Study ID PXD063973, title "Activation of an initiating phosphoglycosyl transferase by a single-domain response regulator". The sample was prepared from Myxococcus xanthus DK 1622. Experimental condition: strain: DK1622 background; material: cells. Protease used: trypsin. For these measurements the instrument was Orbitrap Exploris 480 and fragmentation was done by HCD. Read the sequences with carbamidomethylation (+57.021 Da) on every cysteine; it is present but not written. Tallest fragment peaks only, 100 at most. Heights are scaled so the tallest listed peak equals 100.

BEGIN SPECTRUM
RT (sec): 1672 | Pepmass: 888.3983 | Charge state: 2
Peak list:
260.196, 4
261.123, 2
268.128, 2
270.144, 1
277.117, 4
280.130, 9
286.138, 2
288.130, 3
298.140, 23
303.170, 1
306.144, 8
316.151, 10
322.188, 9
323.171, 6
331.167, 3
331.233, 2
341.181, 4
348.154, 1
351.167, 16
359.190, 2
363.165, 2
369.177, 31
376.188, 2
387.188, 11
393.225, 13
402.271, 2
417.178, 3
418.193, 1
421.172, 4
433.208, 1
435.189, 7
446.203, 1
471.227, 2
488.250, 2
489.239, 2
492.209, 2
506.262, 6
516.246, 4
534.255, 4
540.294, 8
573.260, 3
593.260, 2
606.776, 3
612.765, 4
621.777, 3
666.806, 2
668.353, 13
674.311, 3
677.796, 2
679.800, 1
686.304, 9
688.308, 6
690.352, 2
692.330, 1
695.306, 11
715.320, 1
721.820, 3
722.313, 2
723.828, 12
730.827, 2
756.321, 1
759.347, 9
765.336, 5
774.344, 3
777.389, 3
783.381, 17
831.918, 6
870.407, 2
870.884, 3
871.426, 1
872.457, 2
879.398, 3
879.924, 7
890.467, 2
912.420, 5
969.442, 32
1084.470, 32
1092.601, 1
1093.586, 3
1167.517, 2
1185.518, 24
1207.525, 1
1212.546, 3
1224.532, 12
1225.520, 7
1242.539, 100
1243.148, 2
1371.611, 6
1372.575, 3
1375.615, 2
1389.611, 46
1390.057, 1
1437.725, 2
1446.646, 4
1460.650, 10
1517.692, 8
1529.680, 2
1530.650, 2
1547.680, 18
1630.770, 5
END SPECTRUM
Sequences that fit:
  EVSAFGTDGEDQFAFR 99%
PTMs: none | Molecular formula: C78H110N20O28 | Protein's organism: Myxococcus xanthus | Measured neutral mass: 1774.782 Da | Residues whose order the peaks leave open: E1-V2, F15-R16
Peak labels:
1242.539  y11
1389.611  y12
969.442  y8
1084.470  y9
369.177  b4-H2O
1185.518  y10
298.140  b3-H2O
1547.680  y14
783.381  y6
393.225  y3
668.353  y5
1224.532  y11-H2O
695.306  y12(2+)
387.188  b4
1460.650  y13
316.151  b3
686.304  y12-H2O(2+)
322.188  y2
540.294  y4
306.144  internal SAF
1225.520  y11-NH3
506.262  a5
1371.611  y12-H2O
765.336  y14-H2O(2+)
912.420  y7
516.246  b5-H2O
612.765  y11-H2O(2+)
534.255  b5
421.172  internal FGTD
1372.575  y12-NH3
674.311  b7-H2O
621.777  y11(2+)
879.398  precursor-H2O(2+)
774.344  y14(2+)
721.820  y13-H2O(2+)
593.260  y10(2+)
730.827  y13(2+)
722.313  y13-NH3(2+)
1167.517  y10-H2O
1530.650  y14-NH3
1529.680  y14-H2O
363.165  internal SAFG
692.330  b7